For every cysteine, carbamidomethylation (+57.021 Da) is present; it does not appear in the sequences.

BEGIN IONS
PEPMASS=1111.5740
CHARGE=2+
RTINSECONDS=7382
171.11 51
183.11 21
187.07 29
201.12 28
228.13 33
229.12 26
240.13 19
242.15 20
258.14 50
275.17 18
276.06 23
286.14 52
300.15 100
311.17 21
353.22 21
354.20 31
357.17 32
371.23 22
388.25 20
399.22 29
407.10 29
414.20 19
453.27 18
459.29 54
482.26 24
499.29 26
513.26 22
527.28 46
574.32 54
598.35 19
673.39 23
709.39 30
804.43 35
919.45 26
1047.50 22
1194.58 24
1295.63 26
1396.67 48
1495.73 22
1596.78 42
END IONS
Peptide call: LGEVAGVTVTTFQDMVDALQK, high
PTMs: none
Calculated mass: 2221.1300 Da
Mass error: +1.5 ppm
Share of listed intensity explained: 80%
Cleavages seen: 17 of 20
Fragment matches: 171.11 [b2]; 183.11 [int(VT-H2O)]; 187.07 [int(GE)]; 201.12 [int(VT)]; 228.13 [int(VAG)]; 229.12 [int(EV)]; 242.15 [int(LQ)]; 258.14 [y2-NH3]; 275.17 [y2]; 286.14 [int(GEV)]; 300.15 [b3]; 357.17 [int(GEVA)]; 371.23 [y3-NH3]; 388.25 [y3]; 399.22 [b4]; 459.29 [y4]; 499.29 [a6]; 527.28 [b6]; 574.32 [y5]; 673.39 [y6]; 709.39 [b8-H2O]; 804.43 [y7]; 919.45 [y8]; 1047.50 [y9]; 1194.58 [y10]; 1295.63 [y11]; 1396.67 [y12]; 1495.73 [y13]; 1596.78 [y14]

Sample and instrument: Multi-omics study (metagenomics, metatranscriptomics, metabolomics and metaproteomics) of fecal microbiomes from people with Parkinson's disease, people with idiopathic REM sleep behaviour disorder (a prodrome of Parkinson's disease) and healthy controls. These runs are label-free metaproteomics of stool samples, aimed at functional differences of the gut microbiome between the groups. Recorded for this sample: organism: human gut metagenome; material: feces. Peptides were generated by digestion with trypsin. Measured on Q Exactive HF.